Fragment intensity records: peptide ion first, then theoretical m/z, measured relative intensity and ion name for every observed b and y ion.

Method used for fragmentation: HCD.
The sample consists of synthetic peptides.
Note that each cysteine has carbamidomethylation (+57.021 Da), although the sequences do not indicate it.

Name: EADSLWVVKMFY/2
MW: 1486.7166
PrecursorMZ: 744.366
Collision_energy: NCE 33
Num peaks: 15
182.081 47 y1
201.087 20 b2
316.114 25 b3
329.150 60 y2
403.146 21 b4
460.190 12 y3
516.230 27 b5
588.285 100 y4
687.353 59 y5
702.309 34 b6
786.422 42 y6
801.378 29 b7
900.446 17 b8
972.501 59 y7
1159.582 34 b10

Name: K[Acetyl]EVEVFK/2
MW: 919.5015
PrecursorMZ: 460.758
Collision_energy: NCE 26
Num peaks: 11
147.113 41 y1
294.181 59 y2
300.155 53 b2
393.250 22 y3
399.224 24 b3
522.292 25 y4
528.266 25 b4
621.361 100 y5
627.335 18 b5
750.403 46 y6
774.403 4 b6

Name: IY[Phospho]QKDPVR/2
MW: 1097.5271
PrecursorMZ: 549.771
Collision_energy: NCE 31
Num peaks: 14
175.119 14 y1
274.187 1 y2
357.121 36 b2
371.240 100 y3
371.714 2 y6^2
485.180 16 b3
486.267 21 y4
493.229 54 y7^2
613.275 5 b4
614.362 21 y5
728.302 30 b5
742.421 35 y6
924.423 2 b7
985.450 11 y7

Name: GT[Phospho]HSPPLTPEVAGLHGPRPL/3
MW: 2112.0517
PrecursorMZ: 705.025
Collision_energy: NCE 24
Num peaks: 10
338.698 1 y6^2
463.134 3 b4
539.330 2 y5
621.851 3 y12^2
672.375 100 y13^2
676.389 2 y6
777.444 2 y15^2
825.970 26 y16^2
846.494 1 y8
869.486 7 y17^2

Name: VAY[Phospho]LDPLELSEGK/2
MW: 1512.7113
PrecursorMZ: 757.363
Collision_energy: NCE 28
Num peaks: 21
147.113 3 y1
171.113 19 b2
204.134 7 y2
333.177 3 y3
414.142 57 b3
420.209 17 y4
527.227 16 b4
533.293 17 y5
642.253 32 b5
662.336 10 y6
707.829 16 y12^2
739.306 1 b6
775.420 4 y7
852.390 4 b7
872.472 100 y8
981.433 7 b8
987.499 49 y9
1094.517 3 b9
1100.583 30 y10
1343.613 29 y11
1414.650 4 y12

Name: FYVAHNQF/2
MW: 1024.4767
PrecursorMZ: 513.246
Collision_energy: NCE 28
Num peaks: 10
166.086 14 y1
311.139 49 b2
408.188 5 y3
410.207 8 b3
545.247 19 y4
616.284 33 y5
715.352 100 y6
732.346 4 b6
860.405 12 b7
878.416 30 y7

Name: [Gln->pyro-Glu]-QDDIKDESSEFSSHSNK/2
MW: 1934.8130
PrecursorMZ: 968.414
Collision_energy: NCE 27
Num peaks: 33
147.113 3 y1
261.156 16 y2
342.093 6 b3
348.188 40 y3
455.177 13 b4
485.247 25 y4
572.279 22 y5
583.272 6 b5
659.311 38 y6
677.281 6 y12^2
698.299 60 b6
741.329 98 y13^2
794.824 9 b14^2
797.871 100 y14^2
806.379 37 y7
827.342 33 b7
838.340 14 b15^2
855.384 29 y15^2
895.361 31 b16^2
914.374 11 b8
935.422 18 y8
1001.406 4 b9
1022.454 30 y9
1109.486 58 y10
1130.448 11 b10
1238.528 48 y11
1277.517 8 b11
1353.555 82 y12
1364.549 4 b12
1451.581 4 b13
1481.650 15 y13
1588.640 8 b14
1675.672 5 b15

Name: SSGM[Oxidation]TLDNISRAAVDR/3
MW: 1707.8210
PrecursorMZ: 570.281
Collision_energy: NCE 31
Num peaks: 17
175.071 12 b2
175.119 17 y1
232.093 7 b3
344.198 2 y6^2
379.128 6 b4
387.714 8 y7^2
389.214 3 y3
444.257 3 y8^2
460.251 1 y4
501.278 28 y9^2
531.289 4 y5
558.791 46 y10^2
615.333 57 y11^2
665.857 100 y12^2
739.375 12 y13^2
767.886 27 y14^2
811.402 5 y15^2

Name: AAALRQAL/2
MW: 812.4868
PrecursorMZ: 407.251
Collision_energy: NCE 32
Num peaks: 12
132.102 11 y1
143.081 39 b2
203.139 3 y2
214.119 7 b3
331.198 1 y3
483.304 5 b5
487.299 21 y4
600.383 36 y5
611.362 11 b6
671.420 100 y6
682.399 6 b7
742.457 25 y7

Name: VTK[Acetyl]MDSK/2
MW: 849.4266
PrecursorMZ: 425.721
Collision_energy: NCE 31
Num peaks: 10
147.113 31 y1
201.123 18 b2
234.145 73 y2
325.663 2 y5^2
349.172 23 y3
371.229 2 b3
376.186 15 y6^2
480.212 45 y4
650.318 72 y5
751.365 100 y6

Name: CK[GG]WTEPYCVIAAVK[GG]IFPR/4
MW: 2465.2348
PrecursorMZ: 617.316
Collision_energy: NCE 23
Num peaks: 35
272.172 16 y2
387.735 11 y5^2
403.176 2 b2
410.176 23 b5^2
419.240 21 y3
437.269 8 y6^2
458.703 13 b6^2
463.267 6 y11^3
472.787 5 y7^2
508.306 7 y8^2
532.324 19 y4
540.234 12 b7^2
549.973 100 y13^3
564.848 14 y9^2
589.255 5 b3
614.382 18 y10^2
620.250 14 b8^2
669.784 9 b9^2
688.696 6 y16^3
690.303 6 b4
694.398 31 y11^2
726.326 5 b10^2
761.844 5 b11^2
774.462 11 y5
775.929 14 y12^2
797.363 6 b12^2
819.345 50 b5
824.456 75 y13^2
846.897 7 b13^2
873.531 3 y6
939.501 3 y15^2
944.568 7 y7
1015.605 9 y8
1079.462 5 b7
1128.689 3 y9

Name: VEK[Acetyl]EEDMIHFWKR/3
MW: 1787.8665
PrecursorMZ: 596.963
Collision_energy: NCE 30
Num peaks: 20
175.119 11 y1
229.118 21 b2
303.214 3 y2
387.214 11 y5^2
399.224 12 b3
443.756 1 y6^2
489.293 10 y3
509.276 9 y7^2
566.790 10 y8^2
631.311 27 y9^2
636.362 19 y4
695.832 53 y10^2
773.421 25 y5
780.885 100 y11^2
845.406 38 y12^2
886.505 6 y6
1017.545 4 y7
1132.572 4 y8
1261.615 3 y9
1390.657 3 y10

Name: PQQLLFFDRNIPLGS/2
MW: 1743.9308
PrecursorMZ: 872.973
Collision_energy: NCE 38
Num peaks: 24
106.050 1 y1
163.071 2 y2
226.119 100 b2
276.155 6 y3
354.177 86 b3
373.208 32 y4
467.261 25 b4
486.292 2 y5
573.309 3 b9^2
580.345 5 b5
630.330 6 b10^2
727.414 2 b6
756.436 27 y7
871.463 7 y8
989.509 2 b8
1018.532 17 y9
1145.610 6 b9
1165.600 33 y10
1259.653 13 b10
1278.684 26 y11
1372.737 2 b11
1391.768 16 y12
1519.827 12 y13
1647.885 2 y14